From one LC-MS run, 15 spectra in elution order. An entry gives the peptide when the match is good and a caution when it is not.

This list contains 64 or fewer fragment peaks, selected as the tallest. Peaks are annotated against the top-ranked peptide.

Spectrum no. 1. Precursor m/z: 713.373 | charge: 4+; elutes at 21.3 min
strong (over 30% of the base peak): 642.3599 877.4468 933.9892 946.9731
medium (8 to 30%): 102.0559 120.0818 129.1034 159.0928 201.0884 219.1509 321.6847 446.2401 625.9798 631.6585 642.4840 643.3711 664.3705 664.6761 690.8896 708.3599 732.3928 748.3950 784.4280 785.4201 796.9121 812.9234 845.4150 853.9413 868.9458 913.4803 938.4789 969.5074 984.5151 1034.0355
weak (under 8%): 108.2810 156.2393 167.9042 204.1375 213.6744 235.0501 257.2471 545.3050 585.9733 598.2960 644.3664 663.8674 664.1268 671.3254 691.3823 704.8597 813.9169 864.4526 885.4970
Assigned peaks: 446.2401 -> y4, 545.3050 -> y5 +V, 642.3599 -> y6 +P, 321.6847 -> y6++, 784.4280 -> y8 +AA, 913.4803 -> y9 +E, 984.5151 -> y10 +A, 690.8896 -> b14++, 748.3950 -> b15++ +D, 812.9234 -> b16++ +E, 877.4468 -> b17++ +E, 933.9892 -> b18++ +I, 969.5074 -> b19++ +A, 1034.0355 -> b20++ +E, 201.0884 -> AE internal, 102.0559 -> immonium E
Peptide: GSVKVSVVRQGGPEDEEIAEAAPVAEAR - strong, 90%
Monoisotopic mass: 2849.4519 Da

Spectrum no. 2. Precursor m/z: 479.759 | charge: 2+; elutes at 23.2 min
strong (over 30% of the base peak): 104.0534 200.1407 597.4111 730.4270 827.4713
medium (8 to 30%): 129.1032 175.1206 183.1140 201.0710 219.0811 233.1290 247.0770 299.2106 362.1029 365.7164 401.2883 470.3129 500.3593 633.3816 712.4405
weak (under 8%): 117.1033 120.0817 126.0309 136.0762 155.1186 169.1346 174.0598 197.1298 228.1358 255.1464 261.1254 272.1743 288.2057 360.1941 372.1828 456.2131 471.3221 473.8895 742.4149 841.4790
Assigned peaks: 175.1206 -> y1 +R, 288.2057 -> y2 +L, 401.2883 -> y3 +I, 500.3593 -> y4 +V, 597.4111 -> y5 +P, 299.2106 -> y5++, 712.4405 -> y6 +D, 827.4713 -> y7 +D, 247.0770 -> b2 +MD, 362.1029 -> b3 +D, 219.0811 -> a2, 169.1346 -> PV-CO internal, 197.1298 -> PV internal, 104.0534 -> immonium M
Peptide: MDDPVILR - very strong, 99%
Monoisotopic mass: 957.4954 Da

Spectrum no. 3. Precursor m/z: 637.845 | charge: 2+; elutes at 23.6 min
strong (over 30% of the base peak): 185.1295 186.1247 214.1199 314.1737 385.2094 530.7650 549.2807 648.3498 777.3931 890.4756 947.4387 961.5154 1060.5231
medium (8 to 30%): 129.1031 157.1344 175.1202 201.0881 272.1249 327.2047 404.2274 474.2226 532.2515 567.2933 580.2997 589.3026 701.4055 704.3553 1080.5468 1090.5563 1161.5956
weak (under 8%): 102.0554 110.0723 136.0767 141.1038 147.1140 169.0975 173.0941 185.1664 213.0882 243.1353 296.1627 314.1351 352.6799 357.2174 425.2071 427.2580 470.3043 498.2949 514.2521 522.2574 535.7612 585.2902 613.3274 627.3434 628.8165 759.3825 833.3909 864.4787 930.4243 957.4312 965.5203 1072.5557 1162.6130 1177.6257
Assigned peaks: 175.1202 -> y1 +R, 549.2807 -> y4 +PYN, 648.3498 -> y5 +V, 777.3931 -> y6 +E, 890.4756 -> y7 +I, 961.5154 -> y8 +A, 1090.5563 -> y9 +E, 1161.5956 -> y10 +A, 185.1295 -> b2 +LA, 314.1737 -> b3 +E, 385.2094 -> b4 +A, 498.2949 -> b5 +I, 627.3434 -> b6 +E, 532.2515 -> y4-NH3, 759.3825 -> y6-H2O, 1072.5557 -> y9-H2O, 296.1627 -> b3-H2O, 157.1344 -> a2, 357.2174 -> a4, 173.0941 -> AE-CO internal, 201.0881 -> AE internal, 243.1353 -> IE internal, 272.1249 -> AEA internal, 102.0554 -> immonium E, 136.0767 -> immonium Y
Peptide: LAEAIEVPYNR - very strong, 99%
Monoisotopic mass: 1273.6667 Da

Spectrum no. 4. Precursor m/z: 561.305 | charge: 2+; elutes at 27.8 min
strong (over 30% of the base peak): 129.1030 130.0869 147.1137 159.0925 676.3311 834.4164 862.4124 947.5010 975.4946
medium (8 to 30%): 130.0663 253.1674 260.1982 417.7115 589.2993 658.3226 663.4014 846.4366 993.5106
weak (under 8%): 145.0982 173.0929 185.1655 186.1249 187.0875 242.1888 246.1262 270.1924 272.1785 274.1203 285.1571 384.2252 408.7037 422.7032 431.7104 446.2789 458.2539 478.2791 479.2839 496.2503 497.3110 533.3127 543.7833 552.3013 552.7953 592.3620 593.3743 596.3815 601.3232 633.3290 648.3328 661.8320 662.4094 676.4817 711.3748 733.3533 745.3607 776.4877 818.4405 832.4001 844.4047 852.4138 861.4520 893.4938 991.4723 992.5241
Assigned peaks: 147.1137 -> y1 +K, 260.1982 -> y2 +L, 446.2789 -> y3 +W, 533.3127 -> y4 +S, 852.4138 -> y7 +GMM, 270.1924 -> b2 +LR, 458.2539 -> b4 +GM, 589.2993 -> b5 +M, 676.3311 -> b6 +S, 862.4124 -> b7 +W, 431.7104 -> b7++, 975.4946 -> b8 +L, 129.1030 -> y1-H2O, 130.0869 -> y1-NH3, 242.1888 -> y2-H2O, 417.7115 -> y7-H2O++, 496.2503 -> y8-NH3++, 253.1674 -> b2-NH3, 658.3226 -> b6-H2O, 844.4047 -> b7-H2O, 422.7032 -> b7-H2O++, 648.3328 -> a6, 834.4164 -> a7, 947.5010 -> a8, 552.3013 -> parent-H2O++, 552.7953 -> parent-NH3++, 246.1262 -> SW-CO internal, 274.1203 -> SW internal, 159.0925 -> immonium W
Peptide: LRGMMSWLK - very strong, 99%
Monoisotopic mass: 1120.5885 Da

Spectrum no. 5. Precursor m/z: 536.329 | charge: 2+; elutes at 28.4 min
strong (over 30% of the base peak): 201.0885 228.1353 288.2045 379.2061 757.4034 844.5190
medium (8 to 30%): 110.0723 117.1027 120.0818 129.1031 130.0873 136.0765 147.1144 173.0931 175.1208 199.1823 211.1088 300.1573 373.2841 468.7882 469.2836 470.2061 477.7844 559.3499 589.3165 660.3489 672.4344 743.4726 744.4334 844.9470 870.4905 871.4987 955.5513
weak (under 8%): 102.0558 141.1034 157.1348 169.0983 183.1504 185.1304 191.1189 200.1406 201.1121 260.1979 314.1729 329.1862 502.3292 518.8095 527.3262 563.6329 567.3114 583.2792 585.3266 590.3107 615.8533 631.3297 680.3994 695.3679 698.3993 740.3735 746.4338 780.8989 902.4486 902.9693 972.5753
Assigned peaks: 147.1144 -> y1 +K, 260.1979 -> y2 +L, 373.2841 -> y3 +L, 502.3292 -> y4 +E, 559.3499 -> y5 +G, 672.4344 -> y6 +I, 743.4726 -> y7 +A, 844.5190 -> y8 +T, 972.5753 -> y9 +Q, 228.1353 -> b2 +VQ, 329.1862 -> b3 +T, 129.1031 -> y1-H2O, 130.0873 -> y1-NH3, 955.5513 -> y9-NH3, 477.7844 -> y9-H2O++, 211.1088 -> b2-NH3, 200.1406 -> a2, 527.3262 -> parent-H2O++, 300.1573 -> IGE internal, 102.0558 -> immonium E
Peptide: VQTAIGELLK - very strong, 99%
Monoisotopic mass: 1070.6336 Da
Probably mixed in: AELPAWDIR, 2+, precursor 535.79. Ions: 175.1208 -> y1, 201.0885 -> b2, 288.2045 -> y2, 314.1729 -> b3, 589.3165 -> y4, 660.3489 -> y5, 757.4034 -> y6, 870.4905 -> y7

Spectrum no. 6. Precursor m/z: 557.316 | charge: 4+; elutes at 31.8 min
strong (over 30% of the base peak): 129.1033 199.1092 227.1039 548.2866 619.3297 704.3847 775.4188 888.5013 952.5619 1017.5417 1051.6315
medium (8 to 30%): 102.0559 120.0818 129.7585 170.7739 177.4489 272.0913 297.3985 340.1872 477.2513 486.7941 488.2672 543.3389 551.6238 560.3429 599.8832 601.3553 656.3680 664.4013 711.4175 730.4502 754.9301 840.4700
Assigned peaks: 477.2513 -> y4, 548.2866 -> y5 +A, 619.3297 -> y6 +A, 711.4175 -> b6, 952.5619 -> b8 +QL, 1051.6315 -> b9 +V, 754.9301 -> b13++, 129.1033 -> y1-H2O, 102.0559 -> immonium E
Peptide: LRLVNDQLVKEAEVAAMQAK - strong, 90%
Monoisotopic mass: 2225.2202 Da

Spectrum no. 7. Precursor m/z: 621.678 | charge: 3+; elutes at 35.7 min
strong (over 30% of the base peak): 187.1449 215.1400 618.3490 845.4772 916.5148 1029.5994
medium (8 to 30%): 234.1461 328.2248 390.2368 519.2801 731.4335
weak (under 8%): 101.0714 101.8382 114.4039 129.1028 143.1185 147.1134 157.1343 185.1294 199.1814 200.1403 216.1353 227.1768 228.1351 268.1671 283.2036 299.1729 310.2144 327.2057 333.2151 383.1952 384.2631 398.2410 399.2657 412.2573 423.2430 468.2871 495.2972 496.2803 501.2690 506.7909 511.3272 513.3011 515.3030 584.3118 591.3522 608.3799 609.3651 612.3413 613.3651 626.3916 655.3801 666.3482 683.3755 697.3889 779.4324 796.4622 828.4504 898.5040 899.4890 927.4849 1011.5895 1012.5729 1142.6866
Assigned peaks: 147.1134 -> y1 +K, 845.4772 -> b8, 916.5148 -> b9 +A, 1029.5994 -> b10 +I, 129.1028 -> y1-H2O, 898.5040 -> b9-H2O, 1011.5895 -> b10-H2O, 101.0714 -> immonium Q
Peptide: DGLLFVSLAITYHGQTK - weak, 55%
Probably mixed in: TLLANLVEGVSK, 2+, precursor 622.37. Ions: 215.1400 -> b2, 234.1461 -> y2, 328.2248 -> b3, 333.2151 -> y3, 390.2368 -> y4, 513.3011 -> b5, 519.2801 -> y5, 618.3490 -> y6, 626.3916 -> b6, 731.4335 -> y7

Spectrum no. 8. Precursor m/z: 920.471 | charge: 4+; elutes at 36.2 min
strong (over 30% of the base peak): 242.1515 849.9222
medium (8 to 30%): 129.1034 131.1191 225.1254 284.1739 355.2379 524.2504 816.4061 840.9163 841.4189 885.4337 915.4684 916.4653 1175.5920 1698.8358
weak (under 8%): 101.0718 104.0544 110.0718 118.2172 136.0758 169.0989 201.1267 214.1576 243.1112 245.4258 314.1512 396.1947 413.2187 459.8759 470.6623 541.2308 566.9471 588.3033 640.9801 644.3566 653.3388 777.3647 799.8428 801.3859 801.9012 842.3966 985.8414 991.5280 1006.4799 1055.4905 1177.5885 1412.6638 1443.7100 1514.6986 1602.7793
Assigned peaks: 284.1739 -> y2 +HK, 644.3566 -> y6, 816.4061 -> y8 +GD, 915.4684 -> y9 +V, 1175.5920 -> y11 +PY, 588.3033 -> y11++, 801.3859 -> y15++, 1698.8358 -> y16 +P, 849.9222 -> y16++, 566.9471 -> y16+++, 885.4337 -> y17++ +A, 1006.4799 -> y19++ +NQ, 242.1515 -> b2 +LQ, 355.2379 -> b3 +L, 129.1034 -> y1-H2O, 840.9163 -> y16-H2O++, 841.4189 -> y16-NH3++, 1412.6638 -> y26-NH3++, 225.1254 -> b2-NH3, 214.1576 -> a2, 169.0989 -> AP internal, 243.1112 -> NQ internal, 413.2187 -> VNQA internal, 524.2504 -> PPSNQ internal, 101.0718 -> immonium Q, 104.0544 -> immonium M, 110.0718 -> immonium H, 136.0758 -> immonium Y, 916.4653 -> y9 iso1
Peptide: LQLITPTAHFVSEMVNQAPPSNQPYVGDAAFAHK - strong, 90%
Monoisotopic mass: 3677.8301 Da

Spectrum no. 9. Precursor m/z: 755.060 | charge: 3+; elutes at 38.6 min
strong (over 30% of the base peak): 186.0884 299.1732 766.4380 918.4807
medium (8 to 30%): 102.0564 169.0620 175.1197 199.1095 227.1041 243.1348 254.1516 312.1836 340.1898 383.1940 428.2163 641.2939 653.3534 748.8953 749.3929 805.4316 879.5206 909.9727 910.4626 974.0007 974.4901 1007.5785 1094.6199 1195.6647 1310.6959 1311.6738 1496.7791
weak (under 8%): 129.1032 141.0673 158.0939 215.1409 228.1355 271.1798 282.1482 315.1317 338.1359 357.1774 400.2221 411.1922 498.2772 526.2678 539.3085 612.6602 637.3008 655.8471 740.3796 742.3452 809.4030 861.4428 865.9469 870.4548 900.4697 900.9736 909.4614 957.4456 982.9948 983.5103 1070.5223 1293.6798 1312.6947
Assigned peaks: 175.1197 -> y1 +R, 312.1836 -> y2 +H, 539.3085 -> y4 +NL, 653.3534 -> y5 +N, 766.4380 -> y6 +L, 879.5206 -> y7 +I, 1007.5785 -> y8 +Q, 1094.6199 -> y9 +S, 1195.6647 -> y10 +T, 1310.6959 -> y11 +D, 655.8471 -> y11++, 1496.7791 -> y12 +W, 748.8953 -> y12++, 805.4316 -> y13++ +L, 918.4807 -> y15++ +PE, 982.9948 -> y16++ +E, 186.0884 -> b2 +AN, 299.1732 -> b3 +L, 428.2163 -> b4 +E, 740.3796 -> y12-NH3++, 861.4428 -> y14-NH3++, 909.9727 -> y15-NH3++, 974.0007 -> y16-H2O++, 974.4901 -> y16-NH3++, 169.0620 -> b2-NH3, 282.1482 -> b3-NH3, 411.1922 -> b4-NH3, 158.0939 -> a2, 271.1798 -> a3, 400.2221 -> a4, 749.3929 -> parent-NH3+++, 199.1095 -> EP-CO internal, 215.1409 -> LE-CO internal, 227.1041 -> EP internal, 228.1355 -> NL internal, 243.1348 -> LE internal, 340.1898 -> LEP internal, 357.1774 -> NLE internal, 526.2678 -> PELW internal, 641.2939 -> PELWD internal, 742.3452 -> PELWDT internal, 102.0564 -> immonium E
Peptide: ANLEPELWDTSQILNNLHR - very strong, 99%
Monoisotopic mass: 2262.1393 Da

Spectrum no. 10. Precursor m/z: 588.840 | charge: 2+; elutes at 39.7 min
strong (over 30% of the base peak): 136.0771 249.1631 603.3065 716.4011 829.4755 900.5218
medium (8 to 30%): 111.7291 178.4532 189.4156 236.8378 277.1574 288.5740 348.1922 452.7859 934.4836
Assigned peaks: 603.3065 -> y5, 716.4011 -> y6 +L, 829.4755 -> y7 +L, 900.5218 -> y8 +A, 277.1574 -> b2 +YL, 348.1922 -> b3 +A, 249.1631 -> a2, 136.0771 -> immonium Y
Peptide: YLALLEDLAR - strong, 90%
Monoisotopic mass: 1175.6550 Da

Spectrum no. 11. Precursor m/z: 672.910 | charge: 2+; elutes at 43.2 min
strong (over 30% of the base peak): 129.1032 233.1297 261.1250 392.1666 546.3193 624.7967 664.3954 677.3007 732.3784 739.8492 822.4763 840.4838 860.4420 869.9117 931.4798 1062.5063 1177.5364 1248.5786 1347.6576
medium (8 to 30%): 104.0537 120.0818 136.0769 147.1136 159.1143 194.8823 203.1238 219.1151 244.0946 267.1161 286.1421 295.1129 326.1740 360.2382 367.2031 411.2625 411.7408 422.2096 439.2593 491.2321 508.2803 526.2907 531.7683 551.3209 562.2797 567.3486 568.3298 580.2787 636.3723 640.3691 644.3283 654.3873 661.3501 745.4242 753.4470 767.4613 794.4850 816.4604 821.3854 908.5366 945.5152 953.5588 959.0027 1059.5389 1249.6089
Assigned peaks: 147.1136 -> y1 +K, 568.3298 -> y5, 794.4850 -> y7 +LI, 908.5366 -> y8 +N, 551.3209 -> b5, 664.3954 -> b6 +L, 129.1032 -> y1-H2O
Peptide: [-17.0265]-QVLLNLIHNGLK - strong, 90%
Monoisotopic mass: 1343.7925 Da
Probably mixed in: SVKPLDLSLPYMVADMAQADWGRK, 4+, precursor 673.60. Ions: 360.2382 -> y3, 546.3193 -> y4, 640.3691 -> b6, 732.3784 -> y6, 840.4838 -> b8, 860.4420 -> y7, 931.4798 -> y8, 1248.5786 -> y11, 1347.6576 -> y12

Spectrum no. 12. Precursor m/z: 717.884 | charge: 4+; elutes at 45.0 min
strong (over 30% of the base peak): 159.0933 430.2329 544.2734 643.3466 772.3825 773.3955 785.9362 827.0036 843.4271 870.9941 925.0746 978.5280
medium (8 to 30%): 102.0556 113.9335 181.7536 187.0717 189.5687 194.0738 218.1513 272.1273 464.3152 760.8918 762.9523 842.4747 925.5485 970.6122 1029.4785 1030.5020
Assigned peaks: 218.1513 -> y2 +AK, 430.2329 -> y4 +PD, 544.2734 -> y5 +N, 643.3466 -> y6 +V, 772.3825 -> y7 +E, 843.4271 -> y8 +A, 1029.4785 -> y10 +DA, 785.9362 -> b14++, 842.4747 -> b15++ +L, 870.9941 -> b16++ +G, 187.0717 -> DA internal, 272.1273 -> GVD internal, 102.0556 -> immonium E
Peptide: MSVAEKVKEIIVDQLGVDAAEVNPDAK - strong, 90%
Monoisotopic mass: 2867.4950 Da

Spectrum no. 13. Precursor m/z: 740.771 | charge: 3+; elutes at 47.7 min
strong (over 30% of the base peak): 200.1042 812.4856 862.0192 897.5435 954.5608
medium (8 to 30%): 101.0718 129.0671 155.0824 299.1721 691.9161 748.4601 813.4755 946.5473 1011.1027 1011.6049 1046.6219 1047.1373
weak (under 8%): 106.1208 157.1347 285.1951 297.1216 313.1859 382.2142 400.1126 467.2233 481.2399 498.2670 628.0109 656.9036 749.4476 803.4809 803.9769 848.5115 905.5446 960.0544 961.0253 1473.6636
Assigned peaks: 691.9161 -> y12++, 748.4601 -> y13++ +I, 812.4856 -> y14++ +Q, 862.0192 -> y15++ +V, 897.5435 -> y16++ +A, 954.5608 -> y17++ +N, 1011.1027 -> y18++ +L, 1046.6219 -> y19++ +A, 129.0671 -> b2 +GA, 200.1042 -> b3 +A, 313.1859 -> b4 +L, 498.2670 -> b6 +NA, 803.4809 -> y14-H2O++, 803.9769 -> y14-NH3++, 481.2399 -> b6-NH3, 101.0718 -> a2, 285.1951 -> a4, 299.1721 -> ALN internal, 1011.6049 -> y18++ iso1
Peptide: GAALNAVQIAELLLERGQVRV - strong, 90%
Monoisotopic mass: 2219.2750 Da

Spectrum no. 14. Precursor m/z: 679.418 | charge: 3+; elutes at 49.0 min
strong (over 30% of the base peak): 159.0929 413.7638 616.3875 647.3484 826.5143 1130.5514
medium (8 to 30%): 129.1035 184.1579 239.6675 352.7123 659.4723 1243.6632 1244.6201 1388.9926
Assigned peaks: 616.3875 -> y6, 826.5143 -> y8 +PL, 413.7638 -> y8++
Peptide: APVAVIGLGYVGLPLAVSLAR - weak, 60%

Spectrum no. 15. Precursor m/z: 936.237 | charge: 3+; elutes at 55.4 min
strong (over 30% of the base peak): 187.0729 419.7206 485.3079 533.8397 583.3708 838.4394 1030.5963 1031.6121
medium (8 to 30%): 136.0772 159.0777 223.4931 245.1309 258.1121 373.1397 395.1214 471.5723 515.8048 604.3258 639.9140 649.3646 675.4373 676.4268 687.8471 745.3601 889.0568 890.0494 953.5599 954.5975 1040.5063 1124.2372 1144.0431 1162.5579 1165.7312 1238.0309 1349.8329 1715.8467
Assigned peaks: 485.3079 -> y5, 1030.5963 -> y10, 515.8048 -> y10++, 953.5599 -> b9, 533.8397 -> b10++ +I, 1165.7312 -> b11 +V, 583.3708 -> b11++, 639.9140 -> b12++ +I, 1349.8329 -> b13 +A, 675.4373 -> b13++, 889.0568 -> b17++, 136.0772 -> immonium Y
Peptide: RVLALLASEIVIAVTNIPLATYPAAVK - strong, 90%
Monoisotopic mass: 2805.6732 Da

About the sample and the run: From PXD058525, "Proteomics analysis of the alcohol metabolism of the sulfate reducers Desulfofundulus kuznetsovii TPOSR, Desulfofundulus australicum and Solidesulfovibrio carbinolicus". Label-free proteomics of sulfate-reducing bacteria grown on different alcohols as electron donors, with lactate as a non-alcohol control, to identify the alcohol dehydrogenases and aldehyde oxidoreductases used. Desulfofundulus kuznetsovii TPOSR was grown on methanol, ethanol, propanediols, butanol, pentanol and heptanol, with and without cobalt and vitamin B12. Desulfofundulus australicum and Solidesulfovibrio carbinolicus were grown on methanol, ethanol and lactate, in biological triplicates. Mid-exponential cells pelleted, sonicated, reduced (DTT), urea-denatured, acrylamide-alkylated, protein aggregation capture on magnetic beads, on-bead trypsin digestion, C8 cleanup; label-free nLC-MS/MS on Orbitrap Exploris 480. Conditions of this sample: material: cells; genotype: wild type; treatment: electron donor: ethanol; dose: 20 mM; medium: sulfate basal medium with cobalt and vitamin B12; time: mid-exponential phase. The enzyme used for digestion was trypsin. The spectra come from Orbitrap Exploris 480, and fragmentation was by HCD.